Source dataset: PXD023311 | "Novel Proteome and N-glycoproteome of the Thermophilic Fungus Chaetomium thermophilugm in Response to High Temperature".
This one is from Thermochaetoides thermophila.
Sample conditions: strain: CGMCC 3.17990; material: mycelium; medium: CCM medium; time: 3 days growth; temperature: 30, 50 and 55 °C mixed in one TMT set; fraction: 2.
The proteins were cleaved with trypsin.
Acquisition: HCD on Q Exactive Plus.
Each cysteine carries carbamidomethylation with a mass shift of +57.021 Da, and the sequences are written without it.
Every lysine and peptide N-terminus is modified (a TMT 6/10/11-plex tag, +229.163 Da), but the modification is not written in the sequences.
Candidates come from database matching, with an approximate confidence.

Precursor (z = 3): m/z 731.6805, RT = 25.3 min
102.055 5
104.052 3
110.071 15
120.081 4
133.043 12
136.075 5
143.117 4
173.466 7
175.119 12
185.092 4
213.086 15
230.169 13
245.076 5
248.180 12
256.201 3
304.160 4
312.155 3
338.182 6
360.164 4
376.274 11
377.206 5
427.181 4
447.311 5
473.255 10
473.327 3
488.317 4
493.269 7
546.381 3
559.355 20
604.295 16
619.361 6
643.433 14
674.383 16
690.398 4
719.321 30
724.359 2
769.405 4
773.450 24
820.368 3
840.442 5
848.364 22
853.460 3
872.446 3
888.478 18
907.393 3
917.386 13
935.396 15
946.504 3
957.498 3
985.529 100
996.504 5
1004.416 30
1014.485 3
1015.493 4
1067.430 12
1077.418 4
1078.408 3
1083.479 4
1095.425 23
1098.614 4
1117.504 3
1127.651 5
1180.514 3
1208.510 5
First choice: ENMDESCLPDVDATVLR
Reliability: 99%
Modified residues: only the fixed ones; Formula: C87[13C]4H150N23[15N]O34S2; Theoretical neutral mass: 2192.0292 Da; Mass error: -4.4 ppm; Bonds covered: 13 of 16; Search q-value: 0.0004; Source protein: Actin cytoskeleton-regulatory complex protein SLA1 (CTHT_0003190, G0RZJ6); Location: 714-730
Peak assignments: 102.055 = imm E; 104.052 = imm M; 133.043 = imm C(cam); 175.119 = y1; 185.092 = PD-CO internal; 213.086 = PD internal; 230.169 = cleaved tag; 245.076 = DE internal; 312.155 = PDV internal; 427.181 = PDVD internal; 473.255 = b2; 488.317 = y4; 493.269 = y9^2; 559.355 = y5; 604.295 = b3; 674.383 = y6; 719.321 = b4; 773.450 = y7; 820.368 = a5; 848.364 = b5; 888.478 = y8; 917.386 = b6-H2O; 935.396 = b6; 985.529 = y9; 1067.430 = a7; 1077.418 = b7-H2O; 1078.408 = b7-NH3; 1095.425 = b7; 1098.614 = y10; 1180.514 = a8; 1208.510 = b8